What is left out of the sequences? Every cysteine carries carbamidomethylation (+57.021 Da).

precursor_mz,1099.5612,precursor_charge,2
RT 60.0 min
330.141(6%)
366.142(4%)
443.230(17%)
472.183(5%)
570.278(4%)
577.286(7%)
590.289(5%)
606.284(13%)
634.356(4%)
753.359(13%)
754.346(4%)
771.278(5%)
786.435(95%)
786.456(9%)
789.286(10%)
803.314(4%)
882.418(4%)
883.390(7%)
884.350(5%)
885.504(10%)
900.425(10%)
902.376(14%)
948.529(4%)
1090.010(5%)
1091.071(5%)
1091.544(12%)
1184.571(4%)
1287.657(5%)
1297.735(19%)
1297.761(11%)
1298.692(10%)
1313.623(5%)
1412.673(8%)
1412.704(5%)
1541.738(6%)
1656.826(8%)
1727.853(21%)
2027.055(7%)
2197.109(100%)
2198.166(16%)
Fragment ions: {"786.435": "y7", "885.504": "y8", "1298.692": "y12", "330.141": "b3", "443.230": "b4", "606.284": "b5", "753.359": "b6", "900.425": "b7", "1184.571": "b10", "1313.623": "b11", "1412.673": "b12", "882.418": "b7-H2O", "883.390": "b7-NH3"}
Suggested sequence: SQNIYFFGNIEVPLSDNLK
Probability: 90%
Runners-up: none
Modifications: none
Molecular formula: C101H152N24O31
Precursor error: +1.1 ppm
Explained intensity: 40%
Backbone bonds with an ion: 8 of 18
Observed mass: 2197.108 Da

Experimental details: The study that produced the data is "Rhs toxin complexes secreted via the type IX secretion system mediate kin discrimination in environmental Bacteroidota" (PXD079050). Species of origin: Chryseobacterium nematophagum. The protein sample was treated with trypsin for digestion. The experiment used timsTOF HT as its mass spectrometer.